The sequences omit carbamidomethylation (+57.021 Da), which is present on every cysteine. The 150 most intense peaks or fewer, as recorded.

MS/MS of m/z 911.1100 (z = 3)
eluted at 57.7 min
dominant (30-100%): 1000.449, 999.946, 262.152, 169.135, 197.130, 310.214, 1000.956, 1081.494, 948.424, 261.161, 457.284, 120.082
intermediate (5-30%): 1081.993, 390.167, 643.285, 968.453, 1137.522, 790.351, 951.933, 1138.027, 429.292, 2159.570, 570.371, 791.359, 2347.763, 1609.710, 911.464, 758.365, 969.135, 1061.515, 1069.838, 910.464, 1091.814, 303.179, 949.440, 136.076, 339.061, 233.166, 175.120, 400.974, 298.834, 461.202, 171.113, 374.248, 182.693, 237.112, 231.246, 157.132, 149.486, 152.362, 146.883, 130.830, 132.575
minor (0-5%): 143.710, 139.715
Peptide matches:
  PVLFLYPEYAQSDFISAFHEDSR, probability 0.99
Precursor mass error: +4.2 ppm
Bonds covered: 12 of 22
Protein: Tetratricopeptide repeat protein 4 (TTC4, O95801)
Protein positions: 277-299
Observed mass: 2730.308 Da
Stretches of unproven order: P1-V2, P7-Y9, A10-F14, S16-A17, H19-D21
Annotated peaks: imm. F = 120.082, imm. Y = 136.076, a2 = 169.135, y1 = 175.120, b2 = 197.130, internal LF-CO = 233.166, internal LF = 261.161, y2 = 262.152, b3 = 310.214, internal LFL = 374.248, internal YPE = 390.167, a4 = 429.292, b4 = 457.284, b5 = 570.371, y5 = 643.285, y6 = 790.351, y6 M+1 = 791.359, y8 = 948.424, y17 2+ = 999.946, y17 2+ M+1 = 1000.449, y17 2+ M+2 = 1000.956, y9 = 1061.515, y18 2+ = 1081.494, y18 2+ M+1 = 1081.993, y14 = 1609.710

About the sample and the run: Sample from Homo sapiens. Fragmentation by HCD.